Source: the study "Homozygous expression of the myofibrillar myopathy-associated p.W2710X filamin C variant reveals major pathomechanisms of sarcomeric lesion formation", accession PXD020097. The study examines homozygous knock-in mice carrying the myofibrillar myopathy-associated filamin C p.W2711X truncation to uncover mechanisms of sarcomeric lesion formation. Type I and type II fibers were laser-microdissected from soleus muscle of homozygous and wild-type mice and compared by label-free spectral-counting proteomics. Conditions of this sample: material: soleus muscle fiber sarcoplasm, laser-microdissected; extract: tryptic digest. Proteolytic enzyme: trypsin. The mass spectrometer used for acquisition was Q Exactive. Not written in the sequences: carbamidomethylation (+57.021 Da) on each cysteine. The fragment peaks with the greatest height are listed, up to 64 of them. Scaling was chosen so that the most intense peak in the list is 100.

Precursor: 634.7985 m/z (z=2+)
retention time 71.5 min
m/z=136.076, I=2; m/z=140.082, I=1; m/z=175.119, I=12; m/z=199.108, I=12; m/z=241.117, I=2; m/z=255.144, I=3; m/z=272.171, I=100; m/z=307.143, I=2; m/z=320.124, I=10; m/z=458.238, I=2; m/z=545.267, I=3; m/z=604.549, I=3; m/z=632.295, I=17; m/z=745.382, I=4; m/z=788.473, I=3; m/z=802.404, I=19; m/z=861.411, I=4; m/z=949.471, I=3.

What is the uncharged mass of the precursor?
Multiplying (m/z − 1.00728) by 2 gives a neutral mass of 1267.582 Da.

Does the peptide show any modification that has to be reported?
No, nothing to report.

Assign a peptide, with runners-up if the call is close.
- DGFFGLSASDPR [0.99]

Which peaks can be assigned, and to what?
y1 at 175.119, y2-17 at 255.144, y2 at 272.171, b3 at 320.124, y5 at 545.267, y6 at 632.295, y7 at 745.382, y8 at 802.404, y9 at 949.471

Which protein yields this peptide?
Laminin subunit beta-2 (Lamb2, Q61292), residues 457 to 468.